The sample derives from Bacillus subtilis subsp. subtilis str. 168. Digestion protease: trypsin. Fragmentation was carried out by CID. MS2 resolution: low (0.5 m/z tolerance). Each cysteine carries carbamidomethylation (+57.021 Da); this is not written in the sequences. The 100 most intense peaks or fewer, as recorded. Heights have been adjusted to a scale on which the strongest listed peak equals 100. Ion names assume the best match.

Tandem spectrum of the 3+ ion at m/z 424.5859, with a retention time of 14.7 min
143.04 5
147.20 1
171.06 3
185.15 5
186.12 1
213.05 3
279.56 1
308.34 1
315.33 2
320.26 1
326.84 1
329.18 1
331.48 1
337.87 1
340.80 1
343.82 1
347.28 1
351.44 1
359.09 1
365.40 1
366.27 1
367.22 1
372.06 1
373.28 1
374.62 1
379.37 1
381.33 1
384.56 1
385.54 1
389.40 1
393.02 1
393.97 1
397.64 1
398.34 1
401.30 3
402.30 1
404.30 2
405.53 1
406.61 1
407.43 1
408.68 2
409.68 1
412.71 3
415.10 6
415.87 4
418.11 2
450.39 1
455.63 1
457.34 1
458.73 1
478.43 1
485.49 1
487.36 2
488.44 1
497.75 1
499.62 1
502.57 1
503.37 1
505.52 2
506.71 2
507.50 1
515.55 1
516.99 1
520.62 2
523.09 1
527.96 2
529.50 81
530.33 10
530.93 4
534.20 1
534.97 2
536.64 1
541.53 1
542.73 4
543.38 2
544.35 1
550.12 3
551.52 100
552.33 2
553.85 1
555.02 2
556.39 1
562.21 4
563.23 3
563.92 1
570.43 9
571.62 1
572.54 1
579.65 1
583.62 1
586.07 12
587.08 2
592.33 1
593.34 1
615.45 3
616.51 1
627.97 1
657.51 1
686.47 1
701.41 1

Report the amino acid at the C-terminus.
K, lysine.

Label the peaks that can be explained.
y4 at 487.36 | y5 +Q at 615.45 | y10^2 at 551.52 | b2 +GI at 171.06 | b6 at 586.07 | a2 at 143.04 | y4 isotope at 488.44 | b6 isotope at 587.08 | y5 isotope at 616.51

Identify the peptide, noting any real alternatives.
GIGRTTAQQVLK
Match confidence: 0.99
Also possible: n/a

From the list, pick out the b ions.
b2 and b6.

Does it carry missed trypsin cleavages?
The count is 1, after R4.